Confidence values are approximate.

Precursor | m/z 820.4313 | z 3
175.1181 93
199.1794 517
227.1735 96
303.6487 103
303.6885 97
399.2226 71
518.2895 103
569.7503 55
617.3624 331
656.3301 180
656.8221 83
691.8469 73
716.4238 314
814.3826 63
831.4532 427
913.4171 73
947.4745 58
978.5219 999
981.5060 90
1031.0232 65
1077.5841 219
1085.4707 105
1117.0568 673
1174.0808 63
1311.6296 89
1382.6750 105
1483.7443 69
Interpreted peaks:
mz,ion
978.5219,y8
1117.0568,y20 2+
199.1794,a2
831.4532,y7
617.3624,y5
716.4238,y6
1077.5841,y9
656.3301,b12 2+
1382.6750,b13
518.2895,y4
227.1735,b2
175.1181,y1
981.5060,y17 2+
1311.6296,b12
691.8469,b13 2+
399.2226,b4
1031.0232,y18 2+
Top candidate: LLGDVVREQEGDAVFDVVETIR - firm, 99%
Molecular formula: C107H175N29O37; Calculated monoisotopic mass: 2458.2704 Da; Explained intensity: 85%; Source protein: Phosphoenolpyruvate carboxylase (ppc, A0A1R1JF68); Residues: 92-113; Residues the ladder does not order: G3-D4, V6-D12, E19-I21

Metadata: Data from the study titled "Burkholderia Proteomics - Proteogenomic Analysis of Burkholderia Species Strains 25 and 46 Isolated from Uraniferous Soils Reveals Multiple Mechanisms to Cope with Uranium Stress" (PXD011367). Organism(s): Burkholderia sp. H5.7(2011). Sample details: strain: SRS-46; genome: SAMN08567954; material: cells; treatment: uranyl nitrate; dose: 1000 µM uranium; time: 1 day; medium: 4 M medium with 0.04% yeast extract. Digestion: trypsin. Data were collected on Q Exactive.